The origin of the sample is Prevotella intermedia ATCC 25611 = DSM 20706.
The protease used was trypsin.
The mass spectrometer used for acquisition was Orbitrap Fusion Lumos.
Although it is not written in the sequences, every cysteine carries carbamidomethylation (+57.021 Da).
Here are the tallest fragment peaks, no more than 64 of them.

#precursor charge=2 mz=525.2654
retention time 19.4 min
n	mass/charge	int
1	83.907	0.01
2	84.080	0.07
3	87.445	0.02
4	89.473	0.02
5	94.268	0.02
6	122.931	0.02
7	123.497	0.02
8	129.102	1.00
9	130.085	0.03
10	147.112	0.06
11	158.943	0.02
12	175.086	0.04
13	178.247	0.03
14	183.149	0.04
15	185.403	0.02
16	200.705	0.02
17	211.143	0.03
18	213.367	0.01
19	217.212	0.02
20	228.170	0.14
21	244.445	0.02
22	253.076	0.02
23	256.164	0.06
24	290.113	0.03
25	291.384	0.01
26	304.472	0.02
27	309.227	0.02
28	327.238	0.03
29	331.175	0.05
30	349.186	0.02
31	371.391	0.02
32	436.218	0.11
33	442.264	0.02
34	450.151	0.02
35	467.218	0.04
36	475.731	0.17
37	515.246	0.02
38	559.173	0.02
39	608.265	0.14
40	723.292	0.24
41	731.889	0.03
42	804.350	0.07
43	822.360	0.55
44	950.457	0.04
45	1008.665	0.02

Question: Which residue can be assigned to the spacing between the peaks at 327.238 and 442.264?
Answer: Here the gap is 115.026, a match for aspartate (D) with its residue mass of 115.027.

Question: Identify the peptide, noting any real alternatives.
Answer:
* VKVDGDSW[Oxidation]K - good, 90%

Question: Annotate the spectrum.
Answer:
mz,ion
147.112,y1
349.186,y2
436.218,y3
608.265,y5
723.292,y6
822.360,y7
950.457,y8
475.731,y8++
228.170,b2
327.238,b3
442.264,b4
129.102,y1-H2O
130.085,y1-NH3
331.175,y2-H2O
804.350,y7-H2O
467.218,y8-NH3++
211.143,b2-NH3
309.227,b3-H2O
290.113,int. SW[Oxidation]
84.080,Imm-K-NH3

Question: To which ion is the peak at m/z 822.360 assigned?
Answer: The peak at m/z 822.360 comes from y7, that is, the last 7 residues (VDGDSWK), charge 1+.

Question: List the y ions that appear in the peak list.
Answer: y1, y2, y3, y5, y6, y7 and y8.

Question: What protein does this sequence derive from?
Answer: NfeD-like C-terminal domain-containing protein (CTM50_05645, A0A2D3NAX7), residues 111 to 119; it is shared, with other genes numbering 11.